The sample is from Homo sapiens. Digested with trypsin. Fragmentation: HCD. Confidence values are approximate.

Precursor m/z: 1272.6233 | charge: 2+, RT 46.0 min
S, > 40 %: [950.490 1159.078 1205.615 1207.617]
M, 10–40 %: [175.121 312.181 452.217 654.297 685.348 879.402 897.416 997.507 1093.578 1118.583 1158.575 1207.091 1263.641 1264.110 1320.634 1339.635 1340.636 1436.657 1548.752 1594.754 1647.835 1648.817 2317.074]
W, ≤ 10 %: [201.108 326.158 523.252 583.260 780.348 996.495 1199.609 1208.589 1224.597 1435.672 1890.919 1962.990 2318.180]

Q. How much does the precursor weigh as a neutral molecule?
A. 2543.232 Da, where the mass equals 2 times (m/z − 1.00728).

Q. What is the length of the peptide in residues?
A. The peptide is 25 residues long.

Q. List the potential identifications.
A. {"MPPGAEAGSVVLDDSPAPPAPFEHR": "99%"}

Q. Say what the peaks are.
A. 175.121 [y1], 312.181 [y2], 685.348 [y5], 950.490 [y8], 1118.583 [y10], 1205.615 [y11], 1320.634 [y12], 1435.672 [y13], 1548.752 [y14], 1647.835 [y15], 1158.575 [y23^2+], 1207.091 [y24^2+], 326.158 [b3], 583.260 [b6], 654.297 [b7], 897.416 [b10], 996.495 [b11], 1224.597 [b13], 1339.635 [b14], 1594.754 [b17], 780.348 [b9-H2O], 879.402 [b10-H2O], 201.108 [a2], 1264.110 [precursor-NH3^2+], 452.217 [int. PPGAE], 523.252 [int. PPGAEA], 1159.078 [y23^2+ isotope], 1340.636 [b14 isotope]